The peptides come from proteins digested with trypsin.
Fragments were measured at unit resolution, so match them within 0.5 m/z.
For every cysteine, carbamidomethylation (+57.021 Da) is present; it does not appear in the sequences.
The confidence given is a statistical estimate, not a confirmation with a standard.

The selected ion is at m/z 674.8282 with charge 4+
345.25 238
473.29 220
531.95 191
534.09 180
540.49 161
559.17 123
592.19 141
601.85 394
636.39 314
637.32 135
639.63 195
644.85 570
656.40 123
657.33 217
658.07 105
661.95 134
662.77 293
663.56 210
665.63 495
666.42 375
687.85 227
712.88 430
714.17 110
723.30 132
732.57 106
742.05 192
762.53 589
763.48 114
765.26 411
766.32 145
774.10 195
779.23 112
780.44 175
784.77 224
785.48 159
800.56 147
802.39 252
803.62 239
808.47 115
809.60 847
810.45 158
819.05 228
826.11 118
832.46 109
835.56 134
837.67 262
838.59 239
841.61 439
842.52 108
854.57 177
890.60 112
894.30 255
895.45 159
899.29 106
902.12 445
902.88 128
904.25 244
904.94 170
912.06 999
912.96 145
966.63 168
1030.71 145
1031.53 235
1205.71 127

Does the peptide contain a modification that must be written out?
No reportable modification.

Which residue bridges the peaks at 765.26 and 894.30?
Delta = 129.04; match: glutamate (E) (residue mass 129.04).

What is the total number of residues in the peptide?
Peptide length = 23 residues.

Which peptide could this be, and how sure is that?
- VKEHDYQLGLFDTAGQEEYQGLR	almost certain, 99%

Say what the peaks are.
345.25: y_3 +GLR; 473.29: y_4 +Q; 636.39: y_5 +Y; 765.26: y_6 +E; 894.30: y_7 +E; 899.29: y_16^2; 665.63: b_11^2; 723.30: b_12^2 +D; 774.10: b_13^2 +T; 809.60: b_14^2 +A; 902.12: b_16^2 +GQ; 601.85: b_16^3; 966.63: b_17^2 +E; 644.85: b_17^3; 841.61: b_22^3; 800.56: b_14-18^2; 637.32: y_5+i; 766.32: y_6+i; 895.45: y_7+i

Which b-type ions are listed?
b11, b12, b13, b14, b16, b17 and b22.

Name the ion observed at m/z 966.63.
The peak at m/z 966.63 belongs to b_17^2, i.e. the first 17 residues (VKEHDYQLGLFDTAGQE), charge 2+.